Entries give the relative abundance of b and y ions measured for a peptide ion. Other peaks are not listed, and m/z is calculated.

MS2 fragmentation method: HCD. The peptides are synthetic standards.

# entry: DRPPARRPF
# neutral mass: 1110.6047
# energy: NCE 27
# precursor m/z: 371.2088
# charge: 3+
#Peak m/z | norm. int. | ion
166.086 | 9 | y1
263.139 | 12 | y2
272.135 | 16 | b2
369.188 | 25 | b3
372.219 | 9 | y6(2+)
419.240 | 6 | y3
420.746 | 100 | y7(2+)
425.244 | 6 | b7(2+)
537.278 | 3 | b5

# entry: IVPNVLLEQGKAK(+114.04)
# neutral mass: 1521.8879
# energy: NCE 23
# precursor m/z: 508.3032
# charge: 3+
#Peak m/z | norm. int. | ion
213.160 | 20 | b2
261.156 | 2 | y1
323.188 | 2 | y5(2+)
332.193 | 2 | y2
424.255 | 5 | b4
444.251 | 1 | y7(2+)
460.288 | 1 | y3
500.793 | 2 | y8(2+)
517.309 | 9 | y4
523.324 | 2 | b5
607.349 | 1 | y10(2+)
636.408 | 3 | b6
645.368 | 6 | y5
655.875 | 100 | y11(2+)
705.409 | 2 | y12(2+)
774.410 | 6 | y6
887.495 | 4 | y7
1000.579 | 2 | y8
1099.647 | 1 | y9

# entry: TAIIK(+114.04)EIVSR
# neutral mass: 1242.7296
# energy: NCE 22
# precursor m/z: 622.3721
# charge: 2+
#Peak m/z | norm. int. | ion
173.092 | 14 | b2
175.119 | 8 | y1
262.151 | 29 | y2
286.176 | 31 | b3
361.219 | 22 | y3
399.260 | 12 | b4
423.246 | 3 | y6(2+)
474.303 | 10 | y4
479.788 | 41 | y7(2+)
536.330 | 100 | y8(2+)
571.848 | 7 | y9(2+)
603.346 | 33 | y5
641.398 | 19 | b5
770.441 | 8 | b6
845.484 | 48 | y6
883.525 | 17 | b7
958.568 | 41 | y7
982.593 | 29 | b8
1069.625 | 8 | b9
1071.652 | 12 | y8

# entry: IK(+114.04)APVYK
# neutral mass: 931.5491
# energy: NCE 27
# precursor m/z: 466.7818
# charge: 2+
#Peak m/z | norm. int. | ion
147.113 | 37 | y1
262.663 | 1 | b4(2+)
310.176 | 43 | y2
356.229 | 18 | b2
409.245 | 4 | y3
410.240 | 32 | y6(2+)
427.266 | 18 | b3
506.297 | 36 | y4
577.334 | 100 | y5
623.388 | 24 | b5
786.451 | 11 | b6
819.472 | 37 | y6

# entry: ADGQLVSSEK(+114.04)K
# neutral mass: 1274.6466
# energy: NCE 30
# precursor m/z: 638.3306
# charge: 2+
#Peak m/z | norm. int. | ion
147.113 | 12 | y1
372.151 | 11 | b4
389.251 | 15 | y2
485.235 | 9 | b5
518.293 | 10 | y3
584.304 | 15 | b6
602.812 | 11 | y10(2+)
605.325 | 14 | y4
692.357 | 100 | y5
791.426 | 64 | y6
904.510 | 46 | y7

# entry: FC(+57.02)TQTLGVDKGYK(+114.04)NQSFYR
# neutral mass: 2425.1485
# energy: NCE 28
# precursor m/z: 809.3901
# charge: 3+
#Peak m/z | norm. int. | ion
175.119 | 5 | y1
308.106 | 37 | b2
338.182 | 2 | y2
409.154 | 6 | b3
485.251 | 3 | y3
528.765 | 2 | y7(2+)
537.213 | 3 | b4
572.283 | 7 | y4
610.296 | 2 | y8(2+)
638.260 | 5 | b5
638.807 | 2 | y9(2+)
700.341 | 6 | y5
702.855 | 16 | y10(2+)
751.344 | 2 | b6
760.368 | 18 | y11(2+)
809.902 | 22 | y12(2+)
814.384 | 13 | y6
838.413 | 68 | y13(2+)
894.955 | 43 | y14(2+)
927.944 | 3 | b15(2+)
945.479 | 57 | y15(2+)
1009.508 | 24 | y16(2+)
1056.522 | 8 | y7
1060.032 | 100 | y17(2+)
1140.047 | 11 | y18(2+)
1219.585 | 3 | y8
1276.607 | 16 | y9
1370.641 | 1 | b12
1404.702 | 4 | y10
1519.729 | 4 | y11
1675.819 | 3 | y13

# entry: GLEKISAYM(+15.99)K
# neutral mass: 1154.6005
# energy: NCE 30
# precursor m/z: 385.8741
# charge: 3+
#Peak m/z | norm. int. | ion
147.113 | 22 | y1
171.113 | 42 | b2
229.109 | 1 | y3(2+)
294.148 | 55 | y2
300.155 | 4 | b3
428.250 | 6 | b4
428.733 | 20 | y7(2+)
457.212 | 55 | y3
493.255 | 13 | y8(2+)
528.249 | 36 | y4
541.334 | 10 | b5
615.281 | 100 | y5
628.366 | 6 | b6
728.365 | 67 | y6

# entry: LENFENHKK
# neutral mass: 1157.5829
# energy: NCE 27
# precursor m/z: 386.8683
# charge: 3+
#Peak m/z | norm. int. | ion
147.113 | 33 | y1
243.134 | 34 | b2
275.208 | 10 | y2
401.714 | 51 | y6(2+)
458.735 | 100 | y7(2+)
523.257 | 79 | y8(2+)
526.310 | 27 | y4
655.352 | 38 | y5
802.421 | 37 | y6

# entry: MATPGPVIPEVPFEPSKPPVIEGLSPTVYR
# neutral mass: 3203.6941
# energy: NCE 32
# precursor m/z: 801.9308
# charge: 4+
#Peak m/z | norm. int. | ion
175.119 | 10 | y1
203.085 | 22 | b2
304.133 | 24 | b3
318.179 | 7 | y5(2+)
338.182 | 7 | y2
538.298 | 6 | y4
635.351 | 32 | y5
654.328 | 8 | b7
705.049 | 13 | y19(3+)
714.398 | 100 | y13(2+)
722.383 | 34 | y6
767.412 | 21 | b8
778.446 | 6 | y14(2+)
835.467 | 9 | y7
870.488 | 55 | y16(2+)
892.489 | 40 | y8
935.009 | 10 | y17(2+)
935.513 | 11 | y26(3+)
993.507 | 14 | b10
1008.544 | 13 | y18(2+)
1021.531 | 29 | y9
1057.070 | 59 | y19(2+)
1092.576 | 15 | b11
1106.604 | 6 | y20(2+)
1134.615 | 18 | y10
1219.652 | 16 | y22(2+)
1330.737 | 11 | y12
1427.789 | 56 | y13
1739.969 | 6 | y16

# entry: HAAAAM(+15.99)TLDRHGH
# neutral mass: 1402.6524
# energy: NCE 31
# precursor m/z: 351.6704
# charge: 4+
#Peak m/z | norm. int. | ion
156.077 | 49 | y1
209.103 | 62 | b2
213.098 | 25 | y2
253.633 | 11 | y4(2+)
280.140 | 62 | b3
285.129 | 1 | b6(2+)
311.146 | 22 | y5(2+)
350.157 | 7 | y3
351.178 | 100 | b4
352.175 | 18 | b10(3+)
367.688 | 39 | y6(2+)
418.212 | 27 | y7(2+)
422.215 | 64 | b5
449.708 | 2 | b9(2+)
491.730 | 4 | y8(2+)
506.258 | 8 | y4
621.285 | 20 | y5
734.369 | 8 | y6
835.417 | 3 | y7

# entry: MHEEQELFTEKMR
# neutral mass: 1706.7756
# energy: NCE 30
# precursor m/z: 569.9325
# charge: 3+
#Peak m/z | norm. int. | ion
175.119 | 13 | y1
269.107 | 59 | b2
306.159 | 11 | y2
328.129 | 4 | b5(2+)
332.676 | 18 | y5(2+)
392.650 | 13 | b6(2+)
398.149 | 12 | b3
406.210 | 24 | y6(2+)
434.254 | 23 | y3
449.192 | 5 | b7(2+)
462.752 | 13 | y7(2+)
527.192 | 10 | b4
527.273 | 5 | y8(2+)
563.297 | 33 | y4
573.250 | 1 | b9(2+)
655.250 | 21 | b5
655.824 | 14 | y10(2+)
664.345 | 92 | y5
720.345 | 58 | y11(2+)
784.293 | 72 | b6
788.875 | 39 | y12(2+)
811.413 | 100 | y6
897.377 | 30 | b7
924.497 | 25 | y7
1044.446 | 6 | b8
1053.540 | 10 | y8
1181.598 | 4 | y9
1310.641 | 2 | y10